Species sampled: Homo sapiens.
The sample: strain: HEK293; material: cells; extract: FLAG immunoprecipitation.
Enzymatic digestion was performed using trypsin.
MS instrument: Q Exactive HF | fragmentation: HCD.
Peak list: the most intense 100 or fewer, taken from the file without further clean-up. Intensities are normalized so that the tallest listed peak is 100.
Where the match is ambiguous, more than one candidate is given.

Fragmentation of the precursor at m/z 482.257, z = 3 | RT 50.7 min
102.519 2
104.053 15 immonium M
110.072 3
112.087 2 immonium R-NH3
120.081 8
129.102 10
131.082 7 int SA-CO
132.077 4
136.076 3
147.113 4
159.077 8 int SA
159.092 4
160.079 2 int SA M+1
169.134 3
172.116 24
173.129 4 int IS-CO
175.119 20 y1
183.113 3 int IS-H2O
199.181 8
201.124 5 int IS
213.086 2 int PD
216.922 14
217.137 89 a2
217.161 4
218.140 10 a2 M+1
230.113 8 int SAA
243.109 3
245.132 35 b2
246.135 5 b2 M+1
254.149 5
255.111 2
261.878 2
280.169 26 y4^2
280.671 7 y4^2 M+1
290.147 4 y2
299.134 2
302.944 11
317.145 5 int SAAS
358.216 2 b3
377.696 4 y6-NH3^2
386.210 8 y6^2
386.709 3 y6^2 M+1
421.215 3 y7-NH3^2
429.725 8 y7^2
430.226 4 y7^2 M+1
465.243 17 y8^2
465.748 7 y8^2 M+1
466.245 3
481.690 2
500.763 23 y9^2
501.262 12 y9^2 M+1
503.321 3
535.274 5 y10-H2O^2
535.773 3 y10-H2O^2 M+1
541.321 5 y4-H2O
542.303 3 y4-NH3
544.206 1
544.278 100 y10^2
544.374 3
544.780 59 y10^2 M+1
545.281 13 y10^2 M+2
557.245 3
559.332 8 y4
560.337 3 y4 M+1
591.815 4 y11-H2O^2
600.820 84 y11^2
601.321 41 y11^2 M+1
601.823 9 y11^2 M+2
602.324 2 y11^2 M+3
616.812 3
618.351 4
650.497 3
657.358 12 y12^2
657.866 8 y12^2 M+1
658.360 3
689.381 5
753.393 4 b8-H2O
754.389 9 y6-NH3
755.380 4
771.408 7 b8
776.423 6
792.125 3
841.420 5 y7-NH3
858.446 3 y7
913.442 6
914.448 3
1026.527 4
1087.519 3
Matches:
#1 MLISAASPDIRDR, almost certain, 99%
Mods: none
Elemental formula: C60H105N19O20S
Calculated monoisotopic mass: 1443.7504 Da
Bond coverage: 11 of 12
Protein match: Transcription factor E2F7 (E2F7, Q96AV8)
Position in protein: 89-101
Species: Homo sapiens
Neutral mass: 1443.749 Da
Stretches of unproven order: I10-R11